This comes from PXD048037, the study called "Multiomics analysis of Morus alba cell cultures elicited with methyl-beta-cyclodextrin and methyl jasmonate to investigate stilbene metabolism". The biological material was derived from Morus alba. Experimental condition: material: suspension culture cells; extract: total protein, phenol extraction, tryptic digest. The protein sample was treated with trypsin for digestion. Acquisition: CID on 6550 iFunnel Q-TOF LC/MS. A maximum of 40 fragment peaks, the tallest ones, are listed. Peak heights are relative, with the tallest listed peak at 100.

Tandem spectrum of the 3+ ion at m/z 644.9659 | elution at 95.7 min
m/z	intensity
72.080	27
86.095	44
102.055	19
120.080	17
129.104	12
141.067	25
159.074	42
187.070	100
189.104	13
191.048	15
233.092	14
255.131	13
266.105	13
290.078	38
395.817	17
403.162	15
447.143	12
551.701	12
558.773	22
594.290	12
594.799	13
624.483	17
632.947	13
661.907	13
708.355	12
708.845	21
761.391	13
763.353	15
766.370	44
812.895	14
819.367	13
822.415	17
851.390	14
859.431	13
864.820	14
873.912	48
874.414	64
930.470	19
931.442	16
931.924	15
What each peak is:
859.431: y7
930.470: y8 +A
558.773: y9^2 +W
594.290: y10^2 +A
708.355: y12^2 +DL
822.415: y14^2 +LD
873.912: y15^2 +C
931.442: y16^2 +D
187.070: b2 +AD
290.078: b3 +C
403.162: b4 +L
159.074: a2
86.095: imm L/I
102.055: imm E
874.414: y15^2 iso1
Peptide call: ADCLDDLAWAIMHETTK (prob. 99%)
Theoretical neutral mass: 1931.8757 Da
Precursor mass error: +0.1 ppm
Matched intensity: 54%
Backbone bonds with an ion: 9 of 16
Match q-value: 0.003
From protein: mitochondrial processing peptidase (L484_021009, W9QID6)
Measured neutral mass: 1931.876 Da